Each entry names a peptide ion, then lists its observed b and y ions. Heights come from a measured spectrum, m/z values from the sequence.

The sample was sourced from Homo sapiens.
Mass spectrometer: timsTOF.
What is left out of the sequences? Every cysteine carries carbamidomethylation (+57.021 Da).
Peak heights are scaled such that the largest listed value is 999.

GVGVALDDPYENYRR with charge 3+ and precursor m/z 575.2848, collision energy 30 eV
mass=214.119, height=178 = b(3)
mass=304.667, height=379 = y(4)²⁺
mass=313.187, height=250 = b(4)
mass=450.720, height=433 = y(6)²⁺
mass=499.246, height=588 = y(7)²⁺
mass=556.760, height=454 = y(8)²⁺
mass=614.273, height=227 = y(9)²⁺
mass=670.815, height=436 = y(10)²⁺
mass=706.334, height=999 = y(11)²⁺
mass=755.868, height=276 = y(12)²⁺
mass=784.379, height=976 = y(13)²⁺
mass=900.432, height=123 = y(6)
mass=997.485, height=241 = y(7)

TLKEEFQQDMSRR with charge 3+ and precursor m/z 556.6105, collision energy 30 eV
mass=215.139, height=212 = b(2)
mass=460.722, height=442 = y(7)²⁺
mass=472.277, height=340 = b(4)
mass=534.256, height=473 = y(8)²⁺
mass=549.293, height=442 = y(4)
mass=560.269, height=124 = b(9)²⁺
mass=598.777, height=619 = y(9)²⁺
mass=601.319, height=314 = b(5)
mass=664.320, height=146 = y(5)
mass=727.346, height=999 = y(11)²⁺
mass=747.356, height=208 = b(12)²⁺
mass=748.388, height=305 = b(6)
mass=783.888, height=358 = y(12)²⁺
mass=920.437, height=261 = y(7)
mass=1119.532, height=230 = b(9)
mass=1196.548, height=296 = y(9)
mass=1250.572, height=283 = b(10)

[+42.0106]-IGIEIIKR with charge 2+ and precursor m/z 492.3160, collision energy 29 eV
mass=213.123, height=999 = b(2)
mass=416.298, height=451 = y(3)
mass=455.250, height=947 = b(4)
mass=529.382, height=666 = y(4)
mass=658.425, height=540 = y(5)
mass=681.418, height=696 = b(6)
mass=771.509, height=703 = y(6)
mass=809.513, height=503 = b(7)
mass=828.530, height=740 = y(7)